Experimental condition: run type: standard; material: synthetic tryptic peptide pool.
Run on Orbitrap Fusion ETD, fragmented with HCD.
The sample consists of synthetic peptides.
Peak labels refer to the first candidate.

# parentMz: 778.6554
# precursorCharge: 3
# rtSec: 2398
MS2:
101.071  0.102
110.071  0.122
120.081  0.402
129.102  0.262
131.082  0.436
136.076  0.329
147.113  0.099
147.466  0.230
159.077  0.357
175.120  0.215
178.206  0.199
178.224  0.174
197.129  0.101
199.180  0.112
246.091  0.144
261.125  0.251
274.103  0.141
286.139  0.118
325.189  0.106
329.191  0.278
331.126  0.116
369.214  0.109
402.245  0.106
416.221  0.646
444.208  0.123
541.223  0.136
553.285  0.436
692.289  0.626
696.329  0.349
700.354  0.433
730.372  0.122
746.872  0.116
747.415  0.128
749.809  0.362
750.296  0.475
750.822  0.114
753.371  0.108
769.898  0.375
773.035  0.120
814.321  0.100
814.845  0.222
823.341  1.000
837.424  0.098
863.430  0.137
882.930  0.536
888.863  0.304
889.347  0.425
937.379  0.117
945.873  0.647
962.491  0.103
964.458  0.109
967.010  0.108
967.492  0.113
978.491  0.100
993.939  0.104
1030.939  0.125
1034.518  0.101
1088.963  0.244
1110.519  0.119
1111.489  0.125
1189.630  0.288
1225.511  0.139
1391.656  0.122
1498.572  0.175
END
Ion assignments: 175.120 -> y1, 329.191 -> y3, 416.221 -> y4, 553.285 -> y5, 700.354 -> y6, 863.430 -> y7, 1225.511 -> y10, 692.289 -> y12++, 1498.572 -> y13, 749.809 -> y13++, 823.341 -> y14++, 888.863 -> y15++, 945.873 -> y16++, 1030.939 -> y18++, 159.077 -> b2, 274.103 -> b3, 331.126 -> b4, 444.208 -> b5, 814.321 -> y14-H2O++, 814.845 -> y14-NH3++, 937.379 -> y16-NH3++, 541.223 -> b6-NH3, 131.082 -> a2, 246.091 -> NM internal, 286.139 -> DGL internal, 110.071 -> imm. H, 120.081 -> imm. F, 136.076 -> imm. Y
Candidate sequences:
* SADGLNMFDGTDSC[Carbamidomethyl]YFHSGPR, probability 0.99
Molecular formula: C98H140N28O35S2; Theoretical neutral mass: 2332.9477 Da; Mass error: -1.4 ppm; Explained intensity: 57%; Bond coverage: 15 of 20; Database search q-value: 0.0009; Precursor neutral mass: 2332.944 Da